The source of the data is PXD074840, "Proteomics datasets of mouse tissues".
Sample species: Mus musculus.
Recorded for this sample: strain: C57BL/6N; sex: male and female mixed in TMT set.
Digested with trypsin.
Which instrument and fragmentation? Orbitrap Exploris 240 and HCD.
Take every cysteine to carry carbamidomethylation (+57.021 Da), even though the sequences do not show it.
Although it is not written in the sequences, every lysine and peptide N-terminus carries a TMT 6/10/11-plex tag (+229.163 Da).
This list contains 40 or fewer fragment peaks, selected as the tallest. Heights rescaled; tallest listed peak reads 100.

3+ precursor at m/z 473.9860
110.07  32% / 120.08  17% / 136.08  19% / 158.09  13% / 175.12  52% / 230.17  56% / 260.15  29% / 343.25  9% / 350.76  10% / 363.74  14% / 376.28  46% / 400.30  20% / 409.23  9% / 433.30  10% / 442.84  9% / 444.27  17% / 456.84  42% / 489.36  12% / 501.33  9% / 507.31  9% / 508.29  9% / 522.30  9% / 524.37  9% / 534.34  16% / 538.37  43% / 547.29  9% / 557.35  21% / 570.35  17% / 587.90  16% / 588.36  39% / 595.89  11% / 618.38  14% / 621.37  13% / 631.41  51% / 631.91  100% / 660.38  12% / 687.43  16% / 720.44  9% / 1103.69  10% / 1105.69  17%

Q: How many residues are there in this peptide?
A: 8 residues.

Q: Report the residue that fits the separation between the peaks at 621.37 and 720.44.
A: They sit 99.07 apart, and that matches valine (V) (residue mass 99.07).

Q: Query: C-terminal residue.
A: R (arginine).

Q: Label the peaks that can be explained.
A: 175.12 [y(1)+], 508.29 [y(4)+], 621.37 [y(5)+], 720.44 [y(6)+], 343.25 [b(1)+], 350.76 [b(2)++], 400.30 [b(3)++], 456.84 [b(4)++], 538.37 [b(5)++], 587.90 [b(6)++], 158.09 [y(1)-NH3+], 136.08 [immonium Y], 230.17 [whole tag]

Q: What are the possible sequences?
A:
1. IKVIYVAR (confident, 99%)

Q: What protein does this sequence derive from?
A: Sulfotransferase 1A1 (Sult1a1, P52840), residues 119 to 126; the same sequence is also encoded elsewhere (other genes: 1).

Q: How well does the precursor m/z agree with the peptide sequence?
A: The theoretical value, m/z 473.9866, yields a relative error of -1.2 ppm.

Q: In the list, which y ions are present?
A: y1, y4, y5 and y6.